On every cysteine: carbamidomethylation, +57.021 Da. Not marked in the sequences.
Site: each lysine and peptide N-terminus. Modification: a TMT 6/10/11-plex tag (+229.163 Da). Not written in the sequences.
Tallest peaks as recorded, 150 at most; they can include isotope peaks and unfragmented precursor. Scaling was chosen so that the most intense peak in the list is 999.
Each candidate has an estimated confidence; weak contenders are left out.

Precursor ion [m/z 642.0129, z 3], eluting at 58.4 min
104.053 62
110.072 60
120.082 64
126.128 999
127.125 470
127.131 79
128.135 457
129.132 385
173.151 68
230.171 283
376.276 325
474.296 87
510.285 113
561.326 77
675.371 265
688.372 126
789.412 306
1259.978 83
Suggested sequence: MLSNNMASVEELK
Estimated probability: 0.90
Theoretical neutral mass: 1923.0211 Da; Error: -2.2 ppm; Share of listed intensity explained: 88%; Bond coverage: 5 of 12; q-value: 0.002; From protein: Pyruvate dehydrogenase E1 subunit alpha 1a isoform X1 (pdha1a, A0AC58JI97); Residues: 538-550; Protein's organism: Danio rerio; Measured neutral mass: 1923.017 Da; Order not shown by the fragments: M1-L2, M6-L12
Matched peaks:
| m/z | ion |
|---|---|
| 126.13 | reporter |
| 127.13 | reporter |
| 128.14 | reporter |
| 129.13 | reporter |
| 376.28 | y1 |
| 789.41 | b5 |
| 230.17 | tag ion |
| 675.37 | b4 |
| 474.30 | b2 |
| 127.13 | reporter |
| 561.33 | b3 |
| 104.05 | M immonium |

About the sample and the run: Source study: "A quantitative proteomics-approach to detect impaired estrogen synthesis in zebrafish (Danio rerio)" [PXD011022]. The sample originates from Danio rerio. Zebrafish were exposed for 21 days to the aromatase inhibitor fadrozole at 0, 0.1, 1 and 10 µg/L in a fish short-term reproduction assay to link aromatase inhibition with reproductive effects. Liver and gonad proteomes of each sex were quantified by TMT-6plex, with the dose groups and replicates pooled into one multiplexed run per tissue. Recorded for this sample: material: liver; time: 21 days exposure. The digesting enzyme was trypsin. Instrument of acquisition: Q Exactive.